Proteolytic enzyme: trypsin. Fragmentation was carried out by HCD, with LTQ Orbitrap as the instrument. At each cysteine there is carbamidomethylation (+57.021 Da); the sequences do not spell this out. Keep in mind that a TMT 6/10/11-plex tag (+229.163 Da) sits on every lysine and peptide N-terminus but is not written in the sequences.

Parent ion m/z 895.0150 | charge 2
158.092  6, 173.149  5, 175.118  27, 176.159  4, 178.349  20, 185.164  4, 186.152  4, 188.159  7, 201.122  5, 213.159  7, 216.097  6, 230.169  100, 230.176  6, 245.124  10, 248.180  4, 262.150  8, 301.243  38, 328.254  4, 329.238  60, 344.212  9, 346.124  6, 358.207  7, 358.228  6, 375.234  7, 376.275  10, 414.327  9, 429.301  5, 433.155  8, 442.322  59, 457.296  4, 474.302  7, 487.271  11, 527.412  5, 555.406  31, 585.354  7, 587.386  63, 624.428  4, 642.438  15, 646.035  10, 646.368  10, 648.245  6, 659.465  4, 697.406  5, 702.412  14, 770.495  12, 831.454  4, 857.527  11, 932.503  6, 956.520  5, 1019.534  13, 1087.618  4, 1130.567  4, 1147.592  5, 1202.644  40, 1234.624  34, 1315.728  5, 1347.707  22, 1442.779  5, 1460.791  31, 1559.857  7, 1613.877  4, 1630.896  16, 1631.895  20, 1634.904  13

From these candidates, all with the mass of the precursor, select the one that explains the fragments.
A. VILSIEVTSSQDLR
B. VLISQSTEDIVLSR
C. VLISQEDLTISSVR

Which one? B, VLISQSTEDIVLSR. Matching the b and y ions to the spectrum gives 9 for A, 22 for B and 11 for C.

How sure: almost certain
Interpreted peaks:
ion	m/z
y1-NH3	158.092
y1	175.118
internal IV-CO	185.164
internal IS	201.122
internal IV	213.159
internal SQ	216.097
tag ion	230.169
y2-NH3	245.124
y2	262.150
a1	301.243
b1	329.238
internal TED	346.124
y3-NH3	358.207
y3	375.234
a2	414.327
internal STED	433.155
b2	442.322
y4	474.302
a3	527.412
b3	555.406
y5	587.386
b4-H2O	624.428
b4	642.438
y6	702.412
b5	770.495
y7	831.454
b6	857.527
y8	932.503
y9	1019.534
b8	1087.618
y10-NH3	1130.567
y10	1147.592
b9	1202.644
y11	1234.624
b10	1315.728
y12	1347.707
y13-H2O	1442.779
y13	1460.791